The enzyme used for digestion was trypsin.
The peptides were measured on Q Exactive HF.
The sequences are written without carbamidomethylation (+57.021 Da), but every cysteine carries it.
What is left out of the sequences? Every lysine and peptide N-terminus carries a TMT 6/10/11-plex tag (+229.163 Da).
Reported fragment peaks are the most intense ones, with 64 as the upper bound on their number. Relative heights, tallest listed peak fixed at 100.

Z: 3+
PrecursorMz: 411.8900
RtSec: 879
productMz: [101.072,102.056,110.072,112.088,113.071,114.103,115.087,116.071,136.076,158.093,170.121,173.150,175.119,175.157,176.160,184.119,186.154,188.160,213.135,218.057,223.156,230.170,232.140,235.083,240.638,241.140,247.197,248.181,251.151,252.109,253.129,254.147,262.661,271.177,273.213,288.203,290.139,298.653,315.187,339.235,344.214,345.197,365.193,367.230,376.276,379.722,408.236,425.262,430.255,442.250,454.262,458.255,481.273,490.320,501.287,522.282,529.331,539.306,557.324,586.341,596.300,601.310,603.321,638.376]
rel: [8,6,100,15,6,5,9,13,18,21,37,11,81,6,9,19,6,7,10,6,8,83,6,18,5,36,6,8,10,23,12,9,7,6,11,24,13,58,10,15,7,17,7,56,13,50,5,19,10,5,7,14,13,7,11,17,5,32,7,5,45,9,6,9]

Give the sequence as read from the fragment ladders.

Since the precursor at m/z 411.8900 has charge 3+, its neutral mass is 1232.648 Da.

y ions read from the C-terminal end; the starting point is water plus a proton (19.018):
y1 175.119: +156.101 = R
y2 288.203: +113.084 = L/I
y3 425.262: +137.059 = H
y4 539.306: +114.044 = N
y5 638.376: +99.070 = V
Difference between MH+ and the last y ion: 595.28 = an unread stretch

b ions read from the N-terminal end; the starting point is a proton (1.007):
b1 367.230: +366.223 = H with the terminal +229.16
b2 481.273: +114.043 = N
b3 596.300: +115.027 = D

The peptide that matches is HNDVNHLR, with a calculated mass of 1232.658 Da. These steps cannot tell L from I.

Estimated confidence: 90%
Peak assignments:
imm(H) 110.072
intact tag 230.170
y1 175.119
b3 2+ 298.653
b1 367.230
b3 596.300
b2 2+ 241.140
y4 539.306
y2 288.203
internal NH 252.109
y1-NH3 158.093
y3 425.262
b1 2+ 184.119
y4-NH3 522.282
a1 339.235
imm(R-NH3) 112.088
b3-NH3 2+ 290.139
b2 481.273
y3 2+ 213.135
internal HL 251.151
y5 638.376
internal HL-CO 223.156
internal NHL 365.193
y2-NH3 271.177
y3-NH3 408.236